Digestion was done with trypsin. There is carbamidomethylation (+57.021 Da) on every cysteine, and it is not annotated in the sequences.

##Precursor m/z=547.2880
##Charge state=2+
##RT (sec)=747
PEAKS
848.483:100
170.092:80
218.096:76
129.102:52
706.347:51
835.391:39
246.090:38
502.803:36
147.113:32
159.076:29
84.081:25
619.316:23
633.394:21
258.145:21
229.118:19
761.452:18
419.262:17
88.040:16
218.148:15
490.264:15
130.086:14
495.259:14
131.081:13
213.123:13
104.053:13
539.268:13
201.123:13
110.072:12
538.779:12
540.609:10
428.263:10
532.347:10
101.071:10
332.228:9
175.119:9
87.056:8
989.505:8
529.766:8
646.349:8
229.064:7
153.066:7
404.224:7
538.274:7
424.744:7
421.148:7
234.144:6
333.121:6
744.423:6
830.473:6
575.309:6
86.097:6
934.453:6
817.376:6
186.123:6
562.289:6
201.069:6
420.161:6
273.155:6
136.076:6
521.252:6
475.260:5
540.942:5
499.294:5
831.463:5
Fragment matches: y8 at 848.483 | a2 at 218.096 | y1-H2O at 129.102 | b2 at 246.090 | y1 at 147.113 | immonium K-NH3 at 84.081 | y6 at 633.394 | y7 at 761.452 | y4 at 419.262 | y9(2+) at 490.264 | y1-NH3 at 130.086 | immonium M at 104.053 | internal-IS at 201.123 | parent-NH3(2+) at 538.779 | y5 at 532.347 | immonium Q at 101.071 | y3 at 332.228 | a1 at 87.056 | b2-NH3 at 229.064 | parent-H2O(2+) at 538.274 | y8(2+) at 424.744 | b3 at 333.121 | y7-NH3 at 744.423 | y8-H2O at 830.473 | immonium L/I at 86.097 | internal-GK at 186.123 | internal-SGK at 273.155 | y8-NH3 at 831.463
Peptide matches: {"NMSQTISGKK": "99%"}
Chemical formula: C44H80N14O16S
Monoisotopic mass: 1092.5597 Da
Error: +1.6 ppm
Intensity explained: 50%
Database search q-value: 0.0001
Measured neutral mass: 1092.561 Da
Stretches of unproven order: G8-K9
Likely interfering peptide: SAVESGSAAASR/2 at m/z 546.77, with b2 at 159.076 | y1 at 175.119 | b3 at 258.145 | y4 at 404.224 | y5 at 475.260 | y7 at 619.316 | y8 at 706.347 | y9 at 835.391 | y10 at 934.453